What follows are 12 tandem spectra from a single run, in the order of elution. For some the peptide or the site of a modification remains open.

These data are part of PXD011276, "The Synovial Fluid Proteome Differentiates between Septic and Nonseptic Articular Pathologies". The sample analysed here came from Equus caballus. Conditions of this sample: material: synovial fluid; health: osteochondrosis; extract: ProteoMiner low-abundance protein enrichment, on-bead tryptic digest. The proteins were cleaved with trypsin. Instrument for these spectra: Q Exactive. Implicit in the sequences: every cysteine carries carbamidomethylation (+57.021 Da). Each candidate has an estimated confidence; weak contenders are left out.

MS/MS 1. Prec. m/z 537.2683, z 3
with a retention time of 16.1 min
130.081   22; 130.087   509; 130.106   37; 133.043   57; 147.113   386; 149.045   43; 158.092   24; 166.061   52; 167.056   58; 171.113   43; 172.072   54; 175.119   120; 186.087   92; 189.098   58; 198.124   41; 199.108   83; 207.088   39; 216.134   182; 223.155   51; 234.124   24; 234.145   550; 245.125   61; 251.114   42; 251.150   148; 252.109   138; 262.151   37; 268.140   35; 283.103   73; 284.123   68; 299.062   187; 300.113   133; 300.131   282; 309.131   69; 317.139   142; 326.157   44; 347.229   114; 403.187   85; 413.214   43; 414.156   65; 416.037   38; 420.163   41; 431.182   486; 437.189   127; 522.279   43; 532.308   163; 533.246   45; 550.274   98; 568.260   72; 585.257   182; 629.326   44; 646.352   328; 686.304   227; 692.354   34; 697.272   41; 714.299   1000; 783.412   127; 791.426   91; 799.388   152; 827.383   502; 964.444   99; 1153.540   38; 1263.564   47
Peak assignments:
130.087 y1-NH3
133.043 a1
147.113 y1
158.092 internal GQ-CO
172.072 internal NG
186.087 internal GQ
207.088 b3-H2O^2
216.134 y2-H2O
223.155 internal LH-CO
234.145 y2
251.150 internal LH
252.109 internal HN
284.123 b5-H2O^2
300.113 b2-NH3
300.131 internal NGQ
309.131 internal HNG
317.139 b2
347.229 y3
403.187 a3
413.214 internal NGQI
414.156 b3-NH3
431.182 b3
437.189 internal HNGQ
532.308 y5
568.260 b10^2
585.257 b5
629.326 y6-NH3
646.352 y6
686.304 a6
697.272 b6-NH3
714.299 b6
783.412 y7
799.388 a7
827.383 b7
964.444 b8
1263.564 b11
Candidates, best first:
1. CRNPGELHNGQISK, probability 99%

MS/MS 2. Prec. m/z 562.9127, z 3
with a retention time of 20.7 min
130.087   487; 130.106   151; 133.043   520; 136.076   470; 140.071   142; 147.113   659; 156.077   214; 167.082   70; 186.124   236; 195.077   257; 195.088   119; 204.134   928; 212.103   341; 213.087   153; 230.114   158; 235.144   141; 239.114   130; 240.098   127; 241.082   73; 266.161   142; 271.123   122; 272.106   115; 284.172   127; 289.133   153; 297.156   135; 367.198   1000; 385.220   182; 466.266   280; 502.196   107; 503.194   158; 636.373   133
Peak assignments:
130.087 y1-NH3
133.043 a1
136.076 immonium Y
147.113 y1
186.124 y2-H2O
204.134 y2
271.123 b2-H2O
272.106 b2-NH3
289.133 b2
367.198 y3
466.266 y4
636.373 y6
Candidates, best first:
1. CKCDNSDGNGLVYGK, probability 90%

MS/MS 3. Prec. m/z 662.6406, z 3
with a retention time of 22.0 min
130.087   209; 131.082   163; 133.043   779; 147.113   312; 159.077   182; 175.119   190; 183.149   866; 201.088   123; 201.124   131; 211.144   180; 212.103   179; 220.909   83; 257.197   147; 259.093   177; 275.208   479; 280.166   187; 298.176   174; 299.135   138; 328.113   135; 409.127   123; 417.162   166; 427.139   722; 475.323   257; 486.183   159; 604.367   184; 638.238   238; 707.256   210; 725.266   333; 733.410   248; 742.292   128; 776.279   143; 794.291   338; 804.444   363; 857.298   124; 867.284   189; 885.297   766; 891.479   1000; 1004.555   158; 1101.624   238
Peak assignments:
130.087 y1-NH3
131.082 internal SA-CO
133.043 a1
147.113 y1
159.077 internal SA
183.149 internal PL-CO
201.088 internal AE
201.124 internal LS
211.144 internal PL
212.103 internal PN
257.197 y2-H2O
259.093 internal EE
275.208 y2
280.166 internal PLS-H2O
298.176 internal PLS
299.135 internal PNS
409.127 b3-H2O
417.162 internal SAEE
427.139 b3
475.323 y4
604.367 y5
638.238 b5
707.256 b6-H2O
725.266 b6
733.410 y6
804.444 y7
857.298 a7
867.284 b7-H2O
885.297 b7
891.479 y8
1004.555 y9
1101.624 y10
Candidates, best first:
1. CEHPNSCPLSAEESIKK, probability 99%

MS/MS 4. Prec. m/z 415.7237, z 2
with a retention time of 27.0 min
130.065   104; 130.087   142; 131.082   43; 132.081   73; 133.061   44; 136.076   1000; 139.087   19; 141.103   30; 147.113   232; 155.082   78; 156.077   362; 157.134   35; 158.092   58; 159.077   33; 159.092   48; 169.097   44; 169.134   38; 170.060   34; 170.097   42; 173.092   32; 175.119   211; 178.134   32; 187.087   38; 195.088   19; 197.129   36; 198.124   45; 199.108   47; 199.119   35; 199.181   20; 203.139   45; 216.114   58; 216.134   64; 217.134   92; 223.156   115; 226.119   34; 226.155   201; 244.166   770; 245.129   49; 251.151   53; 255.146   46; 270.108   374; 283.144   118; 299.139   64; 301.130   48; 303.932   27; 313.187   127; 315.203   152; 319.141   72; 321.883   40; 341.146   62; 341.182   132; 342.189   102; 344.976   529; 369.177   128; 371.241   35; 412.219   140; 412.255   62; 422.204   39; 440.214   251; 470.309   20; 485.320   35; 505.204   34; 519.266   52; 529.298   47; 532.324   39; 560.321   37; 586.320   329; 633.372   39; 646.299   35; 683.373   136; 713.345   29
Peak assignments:
130.087 y1-NH3
147.113 y1
217.134 a2
226.155 y2-H2O
244.166 y2
245.129 b2
270.108 internal PGD
315.203 y3
342.189 y7^2
369.177 internal PGDV
440.214 internal PGDVA
529.298 y5
586.320 y6
683.373 y7
Candidates, best first:
1. FPGDVAPK, probability 99%

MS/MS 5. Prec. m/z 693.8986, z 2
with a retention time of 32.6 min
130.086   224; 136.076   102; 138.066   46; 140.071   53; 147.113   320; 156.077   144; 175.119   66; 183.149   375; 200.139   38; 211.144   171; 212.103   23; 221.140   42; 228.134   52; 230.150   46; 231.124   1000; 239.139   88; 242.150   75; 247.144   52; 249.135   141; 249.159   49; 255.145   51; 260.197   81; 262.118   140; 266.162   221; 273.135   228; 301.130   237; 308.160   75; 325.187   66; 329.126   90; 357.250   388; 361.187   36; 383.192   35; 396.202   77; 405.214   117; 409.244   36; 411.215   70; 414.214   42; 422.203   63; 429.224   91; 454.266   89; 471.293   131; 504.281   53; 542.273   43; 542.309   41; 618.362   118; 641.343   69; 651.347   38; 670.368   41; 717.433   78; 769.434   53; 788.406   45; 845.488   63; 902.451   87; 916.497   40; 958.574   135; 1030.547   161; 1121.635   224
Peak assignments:
130.086 y1-NH3
136.076 immonium Y
147.113 y1
183.149 internal PI-CO
200.139 internal QV-CO
211.144 internal PI
212.103 internal NP
228.134 internal QV
242.150 internal LQ
247.144 internal VF
249.135 b2-NH3
260.197 y2
262.118 internal FN
266.162 b2
273.135 internal HY-CO
301.130 internal HY
325.187 internal NPI
357.250 y3
361.187 internal VFN
405.214 internal YLQ
411.215 b3-H2O
414.214 internal HYL
429.224 b3
454.266 y4-NH3
471.293 y4
504.281 internal YLQV
542.273 internal HYLQ
542.309 b4
618.362 y5
670.368 b5
717.433 y6
769.434 b6
845.488 y7
916.497 b7
958.574 y8
1030.547 b8
1121.635 y9
Candidates, best first:
1. KHYLQVFNPIK, probability 99%

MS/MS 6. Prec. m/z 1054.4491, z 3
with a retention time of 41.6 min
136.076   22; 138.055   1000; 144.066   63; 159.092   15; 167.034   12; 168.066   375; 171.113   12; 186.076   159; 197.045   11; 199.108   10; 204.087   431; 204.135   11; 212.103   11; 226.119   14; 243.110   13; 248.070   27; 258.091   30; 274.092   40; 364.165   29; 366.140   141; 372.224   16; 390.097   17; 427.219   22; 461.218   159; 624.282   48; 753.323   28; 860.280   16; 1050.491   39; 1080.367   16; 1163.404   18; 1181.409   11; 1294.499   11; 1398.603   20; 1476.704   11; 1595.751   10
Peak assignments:
136.076 immonium Y
159.092 immonium W
204.135 y2
248.070 b2
364.165 y3
461.218 y4
624.282 y5
753.323 y6
860.280 b6
1050.491 y9
1080.367 b8
1163.404 b9-H2O
1181.409 b9
1294.499 b10
1398.603 y12
Candidates, best first:
1. SCWCHEGYTLQANGVSCTPTVEYPCGK, probability 90%

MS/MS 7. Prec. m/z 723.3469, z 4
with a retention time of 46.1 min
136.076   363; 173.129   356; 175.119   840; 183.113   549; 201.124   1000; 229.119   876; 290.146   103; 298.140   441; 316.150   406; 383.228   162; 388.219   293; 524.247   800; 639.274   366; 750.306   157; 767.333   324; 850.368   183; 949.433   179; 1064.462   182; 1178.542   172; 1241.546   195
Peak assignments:
175.119 y1
201.124 a2
229.119 b2
290.146 y2
298.140 b3-H2O
316.150 b3
524.247 y4
639.274 y5
750.306 y6-NH3
767.333 y6
850.368 y7-CH4SO
949.433 y8-CH4SO
1064.462 y9-CH4SO
1241.546 y10
Candidates, best first:
1. IDSLLENDRQQTHVLDVM[+15.9949]QDSFDR, probability 90%

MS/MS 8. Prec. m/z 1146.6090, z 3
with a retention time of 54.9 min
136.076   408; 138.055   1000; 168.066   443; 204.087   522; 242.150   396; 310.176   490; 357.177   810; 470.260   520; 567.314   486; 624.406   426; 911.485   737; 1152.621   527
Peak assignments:
136.076 immonium Y
242.150 b2
310.176 y2
357.177 b3
470.260 b4
567.314 y5
624.406 internal PKVTVV
911.485 y9
1152.621 y11
Candidates, best first:
1. IQDILSEEPKVTVVYAENGTVLQGSTVASVYK, probability 60%
2. other, probability 40%

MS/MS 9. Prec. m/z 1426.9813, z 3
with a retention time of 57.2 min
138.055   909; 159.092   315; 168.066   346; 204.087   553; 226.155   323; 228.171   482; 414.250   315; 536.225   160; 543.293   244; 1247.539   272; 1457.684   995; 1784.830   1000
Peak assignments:
159.092 immonium W
226.155 internal PK
228.171 b2
414.250 b3
536.225 y5
543.293 b4
1247.539 y11
1457.684 y13
1784.830 y16
Candidates, best first:
1. VKWEYCDISACSALDVAGPKEDPTEPLTTFSQFGSCGR, probability 60%
2. other, probability 40%

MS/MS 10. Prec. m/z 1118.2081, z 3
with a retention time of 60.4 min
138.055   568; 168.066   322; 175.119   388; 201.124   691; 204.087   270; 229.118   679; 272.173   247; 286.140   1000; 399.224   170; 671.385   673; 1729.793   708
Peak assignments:
175.119 y1
201.124 a2
229.118 b2
272.173 y2
286.140 b3
399.224 b4
671.385 y6
1729.793 y16
Candidates, best first:
1. DLGLTFLQGPQTQSHPGLGSEGCWDQLSAPR, probability 60%
2. other, probability 40%

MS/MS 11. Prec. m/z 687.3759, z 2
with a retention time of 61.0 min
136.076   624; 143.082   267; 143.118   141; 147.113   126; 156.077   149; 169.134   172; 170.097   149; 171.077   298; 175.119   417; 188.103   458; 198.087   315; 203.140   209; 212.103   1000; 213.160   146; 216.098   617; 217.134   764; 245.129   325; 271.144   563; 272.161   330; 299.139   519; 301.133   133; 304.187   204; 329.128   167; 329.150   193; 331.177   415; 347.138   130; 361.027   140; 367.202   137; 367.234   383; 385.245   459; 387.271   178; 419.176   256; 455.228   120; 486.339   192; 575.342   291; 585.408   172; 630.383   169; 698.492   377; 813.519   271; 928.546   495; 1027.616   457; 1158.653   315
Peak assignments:
175.119 y1
188.103 a2
198.087 b2-H2O
216.098 b2
329.128 b3-H2O
347.138 b3
387.271 y3
486.339 y4
585.408 y5
698.492 y6
813.519 y7
928.546 y8
1027.616 y9
1158.653 y10
Candidates, best first:
1. NTMVDDLVVLVR, probability 99%

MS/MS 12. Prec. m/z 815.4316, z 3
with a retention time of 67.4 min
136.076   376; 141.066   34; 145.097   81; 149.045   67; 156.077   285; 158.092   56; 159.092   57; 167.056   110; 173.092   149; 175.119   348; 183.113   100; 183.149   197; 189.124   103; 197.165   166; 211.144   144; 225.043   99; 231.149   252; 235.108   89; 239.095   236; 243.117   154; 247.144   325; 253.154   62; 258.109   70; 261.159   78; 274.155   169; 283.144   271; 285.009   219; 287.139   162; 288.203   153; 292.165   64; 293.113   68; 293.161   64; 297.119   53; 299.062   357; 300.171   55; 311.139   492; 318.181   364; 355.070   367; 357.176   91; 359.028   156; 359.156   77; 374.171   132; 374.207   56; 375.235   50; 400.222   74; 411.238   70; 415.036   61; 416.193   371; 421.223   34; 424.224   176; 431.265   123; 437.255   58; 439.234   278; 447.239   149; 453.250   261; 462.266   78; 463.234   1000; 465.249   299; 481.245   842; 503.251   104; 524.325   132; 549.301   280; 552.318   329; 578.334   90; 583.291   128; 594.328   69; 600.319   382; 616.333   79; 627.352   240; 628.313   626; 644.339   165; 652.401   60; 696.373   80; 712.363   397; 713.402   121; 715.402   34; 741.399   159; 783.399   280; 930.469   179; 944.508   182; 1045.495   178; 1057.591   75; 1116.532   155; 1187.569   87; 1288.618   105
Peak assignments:
136.076 immonium Y
158.092 y1-NH3
175.119 y1
261.159 b5-H2O^2
375.235 y3
462.266 y4
549.301 y5
652.401 b6
712.363 y6
783.399 y7
930.469 y8
944.508 b8
1045.495 y9
1057.591 b9
1116.532 y10
1187.569 y11
1288.618 y12
Candidates, best first:
1. IKAEPLYELVTAADFAYSSTVR, probability 99%